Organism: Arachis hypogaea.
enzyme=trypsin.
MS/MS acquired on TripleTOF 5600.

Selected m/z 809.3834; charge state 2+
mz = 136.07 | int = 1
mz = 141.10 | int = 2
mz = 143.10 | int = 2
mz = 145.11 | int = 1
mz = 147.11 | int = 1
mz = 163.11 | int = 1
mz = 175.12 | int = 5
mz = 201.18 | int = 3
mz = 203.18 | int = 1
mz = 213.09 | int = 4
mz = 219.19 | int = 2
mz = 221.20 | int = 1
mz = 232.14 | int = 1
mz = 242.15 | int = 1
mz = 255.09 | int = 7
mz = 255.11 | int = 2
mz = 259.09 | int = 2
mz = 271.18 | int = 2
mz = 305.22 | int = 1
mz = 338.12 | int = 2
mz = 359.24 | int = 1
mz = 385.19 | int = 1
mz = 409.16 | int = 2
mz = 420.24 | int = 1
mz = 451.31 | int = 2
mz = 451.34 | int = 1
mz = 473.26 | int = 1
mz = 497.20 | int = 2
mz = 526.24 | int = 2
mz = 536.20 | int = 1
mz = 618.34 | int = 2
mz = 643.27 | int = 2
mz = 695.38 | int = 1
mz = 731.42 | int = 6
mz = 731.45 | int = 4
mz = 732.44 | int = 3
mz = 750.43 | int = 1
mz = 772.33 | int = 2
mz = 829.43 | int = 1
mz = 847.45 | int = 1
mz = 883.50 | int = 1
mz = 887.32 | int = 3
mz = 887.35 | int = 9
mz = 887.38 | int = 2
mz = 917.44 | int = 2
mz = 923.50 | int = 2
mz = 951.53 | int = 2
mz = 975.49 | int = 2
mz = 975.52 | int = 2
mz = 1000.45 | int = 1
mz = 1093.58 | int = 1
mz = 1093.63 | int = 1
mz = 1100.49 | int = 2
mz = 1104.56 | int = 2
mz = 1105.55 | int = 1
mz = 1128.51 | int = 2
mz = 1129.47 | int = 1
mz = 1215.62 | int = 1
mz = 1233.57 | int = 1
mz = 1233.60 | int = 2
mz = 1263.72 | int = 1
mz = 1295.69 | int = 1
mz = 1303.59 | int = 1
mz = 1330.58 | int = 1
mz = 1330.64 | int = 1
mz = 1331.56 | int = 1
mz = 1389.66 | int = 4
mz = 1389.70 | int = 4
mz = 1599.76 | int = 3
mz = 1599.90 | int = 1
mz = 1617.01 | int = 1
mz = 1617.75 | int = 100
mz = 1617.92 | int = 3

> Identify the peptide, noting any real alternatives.
[Acetyl]-ADREEEDLQMAIR [0.99]

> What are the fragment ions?
175.12 (y1), 359.24 (y3), 618.34 (y5), 731.42 (y6), 975.49 (y8), 1233.57 (y10), 1389.66 (y11), 643.27 (b5), 887.35 (b7), 1330.58 (b11), 271.18 (y2-NH3), 473.26 (y4-NH3), 829.43 (y7-NH3), 497.20 (b4-NH3), 1617.75 (parent)